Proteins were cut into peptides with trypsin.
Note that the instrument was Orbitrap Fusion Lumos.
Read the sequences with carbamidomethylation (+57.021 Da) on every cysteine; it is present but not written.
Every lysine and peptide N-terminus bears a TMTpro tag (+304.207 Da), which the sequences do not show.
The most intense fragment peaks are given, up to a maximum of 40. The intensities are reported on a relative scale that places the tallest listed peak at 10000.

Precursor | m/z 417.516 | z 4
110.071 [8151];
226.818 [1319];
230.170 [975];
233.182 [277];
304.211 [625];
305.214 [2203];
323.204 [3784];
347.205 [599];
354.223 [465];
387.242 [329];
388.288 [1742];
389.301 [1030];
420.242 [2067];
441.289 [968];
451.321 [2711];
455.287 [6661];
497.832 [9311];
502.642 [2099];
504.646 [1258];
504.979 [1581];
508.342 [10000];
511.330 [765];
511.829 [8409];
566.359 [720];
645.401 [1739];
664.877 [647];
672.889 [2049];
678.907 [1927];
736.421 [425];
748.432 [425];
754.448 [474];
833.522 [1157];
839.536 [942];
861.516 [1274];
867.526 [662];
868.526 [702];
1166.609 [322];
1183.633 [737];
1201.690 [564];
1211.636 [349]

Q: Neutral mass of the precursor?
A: Mass (neutral) 1666.035 Da, computed as (m/z − 1.00728) × 4.

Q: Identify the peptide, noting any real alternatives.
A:
* DKGLHGK (prob. 0.99)

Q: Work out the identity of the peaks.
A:
110.071,immonium H
305.214,tag ion
323.204,y3 2+
387.242,b5 3+
420.242,b1
451.321,y1
455.287,b3 2+
508.342,y2
511.829,b4 2+
645.401,y3

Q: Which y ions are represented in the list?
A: y1, y2 and y3.

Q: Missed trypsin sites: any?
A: No cut occurred after K2, so the count is 1.